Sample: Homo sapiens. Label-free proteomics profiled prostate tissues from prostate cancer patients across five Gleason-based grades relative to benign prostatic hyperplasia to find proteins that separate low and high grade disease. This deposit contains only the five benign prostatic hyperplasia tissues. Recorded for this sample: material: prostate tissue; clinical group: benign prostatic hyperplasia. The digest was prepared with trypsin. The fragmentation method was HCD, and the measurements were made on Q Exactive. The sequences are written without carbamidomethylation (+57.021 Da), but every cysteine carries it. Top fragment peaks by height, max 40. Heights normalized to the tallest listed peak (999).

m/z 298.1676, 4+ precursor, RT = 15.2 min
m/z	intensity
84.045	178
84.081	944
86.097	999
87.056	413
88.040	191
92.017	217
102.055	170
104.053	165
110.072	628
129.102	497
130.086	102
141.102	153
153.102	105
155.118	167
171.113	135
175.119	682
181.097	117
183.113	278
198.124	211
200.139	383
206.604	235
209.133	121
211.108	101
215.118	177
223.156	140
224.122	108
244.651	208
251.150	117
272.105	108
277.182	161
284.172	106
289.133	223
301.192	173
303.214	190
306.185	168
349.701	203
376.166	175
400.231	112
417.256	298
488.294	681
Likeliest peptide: KCSVNLANKR
Est. probability: 99%
Lower-ranked matches: none found
Mods: only the fixed ones
Calculated mass: 1188.6397 Da
Matched intensity: 52%
Cleavages seen: 7 of 9
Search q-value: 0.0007
Precursor neutral mass: 1188.641 Da
Order not shown by the fragments: K1-C2, V4-N5
Peak annotations: [(86.097, "immonium L/I"), (84.081, "immonium K-17"), (175.119, "y1"), (488.294, "y4"), (87.056, "immonium N"), (417.256, "y3"), (289.133, "b2"), (244.651, "y4^2"), (349.701, "y6-17^2"), (303.214, "y2"), (376.166, "b3"), (301.192, "y5^2"), (209.133, "y3^2"), (400.231, "y3-17"), (272.105, "b2-17")]